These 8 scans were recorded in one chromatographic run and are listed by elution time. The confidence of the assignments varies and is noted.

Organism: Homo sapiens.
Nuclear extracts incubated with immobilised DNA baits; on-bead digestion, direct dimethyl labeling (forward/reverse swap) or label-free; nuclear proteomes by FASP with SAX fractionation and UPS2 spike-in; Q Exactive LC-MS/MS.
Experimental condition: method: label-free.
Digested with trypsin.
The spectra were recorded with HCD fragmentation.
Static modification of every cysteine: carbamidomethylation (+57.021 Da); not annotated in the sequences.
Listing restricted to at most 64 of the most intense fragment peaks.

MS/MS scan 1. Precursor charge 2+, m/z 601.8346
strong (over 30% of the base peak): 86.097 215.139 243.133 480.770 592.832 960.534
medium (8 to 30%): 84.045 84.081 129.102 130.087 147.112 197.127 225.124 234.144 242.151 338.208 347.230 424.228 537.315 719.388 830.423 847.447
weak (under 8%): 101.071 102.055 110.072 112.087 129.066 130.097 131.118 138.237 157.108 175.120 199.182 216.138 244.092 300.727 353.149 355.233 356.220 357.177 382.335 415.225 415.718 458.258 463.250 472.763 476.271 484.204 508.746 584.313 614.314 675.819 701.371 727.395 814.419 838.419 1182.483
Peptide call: EILQDKELSK - 0.99
Neutral mass: 1201.655 Da
Peak identities:
84.05,immonium E-18
84.08,immonium K-17
86.10,immonium L/I
101.07,immonium Q
102.06,a1
129.10,y1-18
130.09,y1-17
147.11,y1
215.14,a2
216.14,y2-18
225.12,b2-18
234.14,y2
242.15,int. LQ
243.13,b2
244.09,int. QD
338.21,b3-18
347.23,y3
355.23,int. ILQ
356.22,b3
357.18,int. LQD
415.23,y7-18^2+
415.72,y7-17^2+
424.23,y7^2+
458.26,y4-18
476.27,y4
480.77,y8^2+
537.32,y9^2+
592.83,precursor-18^2+
719.39,y6
727.40,b6
830.42,y7-17
838.42,b7-18
847.45,y7
960.53,y8

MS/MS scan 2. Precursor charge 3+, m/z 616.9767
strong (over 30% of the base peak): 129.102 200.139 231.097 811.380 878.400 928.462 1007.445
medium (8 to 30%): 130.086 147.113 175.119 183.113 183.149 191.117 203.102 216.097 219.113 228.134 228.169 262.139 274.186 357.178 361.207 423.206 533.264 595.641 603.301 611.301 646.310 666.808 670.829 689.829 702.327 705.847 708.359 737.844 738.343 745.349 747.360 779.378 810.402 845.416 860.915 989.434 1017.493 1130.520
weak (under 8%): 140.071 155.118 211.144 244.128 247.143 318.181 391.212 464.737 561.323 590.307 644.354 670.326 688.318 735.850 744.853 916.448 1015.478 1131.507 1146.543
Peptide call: KVFAAGEETAHM(ox)SLVDK - 0.99
Neutral mass: 1847.908 Da
Peak identities:
129.10,y1-18
130.09,y1-17
147.11,y1
211.14,b2-17
228.17,b2
244.13,y2-18
262.14,y2
318.18,int. VFA
361.21,y3
561.32,y5
595.64,precursor-64^3+
611.30,precursor-17^3+
666.81,y12^2+
670.33,y13-64^2+
670.83,y13-64^2+ M+1
688.32,b13^2+
702.33,y13^2+
705.85,y14-64^2+
708.36,y6
735.85,b14-18^2+
737.84,y14^2+
738.34,y14^2+ M+1
744.85,b14^2+
779.38,y15-64^2+
811.38,y15^2+
845.42,y7
860.92,y16^2+
916.45,y8
1017.49,y9
1146.54,y10

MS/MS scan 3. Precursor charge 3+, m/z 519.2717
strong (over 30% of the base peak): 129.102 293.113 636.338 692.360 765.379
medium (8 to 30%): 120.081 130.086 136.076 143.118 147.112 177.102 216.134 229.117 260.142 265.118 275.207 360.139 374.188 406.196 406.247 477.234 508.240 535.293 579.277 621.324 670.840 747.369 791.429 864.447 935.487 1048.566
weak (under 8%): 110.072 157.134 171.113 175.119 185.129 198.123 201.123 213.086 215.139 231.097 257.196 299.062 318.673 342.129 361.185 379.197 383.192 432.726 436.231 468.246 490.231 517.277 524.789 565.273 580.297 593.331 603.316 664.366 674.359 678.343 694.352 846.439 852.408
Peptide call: SKYEIAVETEMKK - 0.99
Neutral mass: 1554.793 Da
Peak identities:
129.10,y1-18
130.09,y1-17
136.08,immonium Y
143.12,int. AV-28
147.11,y1
157.13,int. IA-28
171.11,int. AV
185.13,int. IA
198.12,b2-18
201.12,int. VE-28
213.09,int. ET-18
216.13,b2
229.12,int. VE
231.10,int. ET
257.20,y2-18
260.14,int. MK
265.12,int. YE-28
275.21,y2
293.11,int. YE
318.67,y5^2+
342.13,int. ETE-18
360.14,int. ETE
361.19,b3-18
374.19,y6-18^2+
379.20,b3
383.19,y6^2+
406.20,int. YEI
406.25,y3
432.73,y7^2+
468.25,y8^2+
477.23,int. YEIA
490.23,b4-18
508.24,b4
517.28,y4-18
524.79,y9^2+
535.29,y4
580.30,y10-18^2+
593.33,a5
603.32,b5-18
621.32,b5
636.34,y5
664.37,a6
670.84,y11^2+
692.36,b6
747.37,y6-18
765.38,y6
791.43,b7
846.44,y7-18
864.45,y7
935.49,y8
1048.57,y9

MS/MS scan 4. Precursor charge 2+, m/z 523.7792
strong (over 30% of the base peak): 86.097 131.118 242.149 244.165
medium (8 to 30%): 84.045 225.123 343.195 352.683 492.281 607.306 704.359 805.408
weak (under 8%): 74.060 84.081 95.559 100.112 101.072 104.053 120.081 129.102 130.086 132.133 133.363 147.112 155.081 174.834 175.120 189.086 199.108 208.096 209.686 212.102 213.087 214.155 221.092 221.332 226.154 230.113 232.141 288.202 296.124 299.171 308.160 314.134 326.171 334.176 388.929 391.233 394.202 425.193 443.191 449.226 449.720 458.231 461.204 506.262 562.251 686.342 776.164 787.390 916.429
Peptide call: LQTPN(deam)TFPK - 0.99
Neutral mass: 1045.544 Da
Peak identities:
74.06,immonium T
84.05,immonium Q-17
84.08,immonium K-17
86.10,immonium L/I
101.07,immonium Q
120.08,immonium F
129.10,y1-18
130.09,y1-17
147.11,y1
199.11,int. TP
212.10,int. QT-18
213.09,int. PN(deam)
214.16,a2
225.12,b2-17
226.15,y2-18
230.11,int. QT
242.15,b2
244.17,y2
296.12,int. TPN(deam)-18
314.13,int. TPN(deam)
326.17,b3-17
343.20,b3
352.68,y6^2+
391.23,y3
394.20,y7-18^2+
458.23,y8-18^2+
461.20,int. PN(deam)TF
492.28,y4
607.31,y5
686.34,y6-18
704.36,y6
787.39,y7-18
805.41,y7
916.43,y8-17

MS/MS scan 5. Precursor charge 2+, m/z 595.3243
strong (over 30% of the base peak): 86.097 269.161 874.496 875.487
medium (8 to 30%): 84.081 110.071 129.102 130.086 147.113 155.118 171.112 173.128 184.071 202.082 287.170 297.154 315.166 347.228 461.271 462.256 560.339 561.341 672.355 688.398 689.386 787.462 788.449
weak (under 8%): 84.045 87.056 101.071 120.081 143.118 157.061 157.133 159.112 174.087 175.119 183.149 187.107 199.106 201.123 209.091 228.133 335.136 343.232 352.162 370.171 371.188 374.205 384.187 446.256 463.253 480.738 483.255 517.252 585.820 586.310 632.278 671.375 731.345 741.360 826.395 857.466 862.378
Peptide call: GGSISVQ(deam)VNSIK - 0.70; GGSISVQVN(deam)SIK - 0.30
Neutral mass: 1188.634 Da
Peak identities, taking the likeliest candidate:
84.08,immonium K-17
86.10,immonium L/I
87.06,a2
129.10,y1-18
130.09,y1-17
147.11,y1
159.11,int. SV-28
173.13,int. SI-28
174.09,a3
184.07,b3-18
187.11,int. SV
201.12,int. SI
202.08,b3
287.17,a4
297.15,b4-18
315.17,b4
347.23,y3
384.19,b5-18
461.27,y4
483.26,b6-18
560.34,y5
671.38,y6-18
672.36,y6-17
689.39,y6
788.45,y7
826.40,b9-17
857.47,y8-18
875.49,y8

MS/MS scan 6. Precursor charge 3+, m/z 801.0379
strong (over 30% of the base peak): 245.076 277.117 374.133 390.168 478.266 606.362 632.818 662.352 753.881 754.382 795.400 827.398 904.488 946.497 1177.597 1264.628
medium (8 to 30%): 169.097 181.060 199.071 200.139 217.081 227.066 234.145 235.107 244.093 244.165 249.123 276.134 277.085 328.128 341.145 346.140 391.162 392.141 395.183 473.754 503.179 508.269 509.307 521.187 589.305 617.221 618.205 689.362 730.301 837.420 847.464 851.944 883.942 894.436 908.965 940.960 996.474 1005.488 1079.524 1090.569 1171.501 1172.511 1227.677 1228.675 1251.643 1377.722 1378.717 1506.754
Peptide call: EDFENIM(ox)EISSWGGKPSPFSK - 0.99
Neutral mass: 2400.092 Da
Peak identities:
217.08,a2
227.07,b2-18
234.15,y2
235.11,int. FS
244.09,int. EN
245.08,b2
249.12,int. FE-28
277.09,int. M(ox)E
277.12,int. FE
374.13,b3-18
390.17,int. IM(ox)E
391.16,int. FEN
392.14,b3
478.27,y4
503.18,b4-18
521.19,b4
589.31,y11^2+
617.22,b5-18
618.21,b5-17
632.82,y12^2+
662.35,y6
689.36,y13^2+
730.30,b6-18
753.88,y14^2+
754.38,y14^2+ M+1
795.40,y15-64^2+
827.40,y15^2+
847.46,y8
851.94,y16-64^2+
883.94,y16^2+
904.49,y9
908.97,y17-64^2+
940.96,y17^2+
996.47,y18-18^2+
1005.49,y18^2+
1090.57,y10
1177.60,y11
1264.63,y12
1377.72,y13
1378.72,y13 M+1
1506.75,y14

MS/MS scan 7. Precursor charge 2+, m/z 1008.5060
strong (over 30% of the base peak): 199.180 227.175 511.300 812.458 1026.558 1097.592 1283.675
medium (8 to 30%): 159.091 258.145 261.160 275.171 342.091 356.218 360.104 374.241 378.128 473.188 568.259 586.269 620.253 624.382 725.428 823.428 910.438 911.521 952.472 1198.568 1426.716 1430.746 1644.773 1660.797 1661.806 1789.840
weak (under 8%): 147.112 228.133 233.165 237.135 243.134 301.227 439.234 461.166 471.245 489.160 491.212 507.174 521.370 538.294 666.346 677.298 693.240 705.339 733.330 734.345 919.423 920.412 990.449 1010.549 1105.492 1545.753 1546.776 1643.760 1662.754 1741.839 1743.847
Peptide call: LLEDDFWADVSTLHVQK - 0.99
Neutral mass: 2014.997 Da
Peak identities:
147.11,y1
159.09,immonium W
199.18,a2
227.18,b2
228.13,int. VQ
237.14,int. HV
243.13,int. LE
258.15,y2-17
275.17,y2
342.09,int. EDD-18
356.22,b3
360.10,int. EDD
374.24,y3
378.13,int. DDF
471.25,b4
473.19,int. LEDD
507.17,int. EDDF
511.30,y4
568.26,b5-18
586.27,b5
624.38,y5
725.43,y6
733.33,b6
812.46,y7
911.52,y8
919.42,b7
990.45,b8
1026.56,y9
1097.59,y10
1105.49,b9
1283.68,y11
1430.75,y12
1545.75,y13
1643.76,y14-17
1644.77,y14-17 M+1
1660.80,y14
1661.81,y14 M+1
1741.84,b15
1789.84,y15

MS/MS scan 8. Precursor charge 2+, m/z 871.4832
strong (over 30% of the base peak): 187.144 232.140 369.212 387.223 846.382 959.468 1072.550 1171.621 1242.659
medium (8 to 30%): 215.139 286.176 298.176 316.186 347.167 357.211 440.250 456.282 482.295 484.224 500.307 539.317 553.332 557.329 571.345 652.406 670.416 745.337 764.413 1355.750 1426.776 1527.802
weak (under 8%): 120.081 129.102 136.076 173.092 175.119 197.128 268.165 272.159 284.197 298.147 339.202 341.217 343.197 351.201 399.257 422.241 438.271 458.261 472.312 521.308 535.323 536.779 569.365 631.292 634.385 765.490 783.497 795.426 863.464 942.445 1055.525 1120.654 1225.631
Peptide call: TLTAIAVILTNFHDGR - 0.99
Neutral mass: 1740.952 Da
Peak identities:
120.08,immonium F
173.09,int. TA
175.12,y1
187.14,a2
197.13,b2-18
215.14,b2
232.14,y2
268.17,int. LTA-18
284.20,int. IAV
286.18,int. LTA
298.18,b3-18
316.19,b3
347.17,y3
357.21,int. TAIA
369.21,b4-18
387.22,b4
399.26,int. LTAI
472.31,a5
482.30,b5-18
484.22,y4
500.31,b5
536.78,y9^2+
553.33,b6-18
571.35,b6
631.29,y5
652.41,b7-18
670.42,b7
745.34,y6
764.41,y14^2+
765.49,b8-18
783.50,b8
846.38,y7
942.45,y8-17
959.47,y8
1055.53,y9-17
1072.55,y9
1171.62,y10
1225.63,y11-17
1242.66,y11
1355.75,y12
1426.78,y13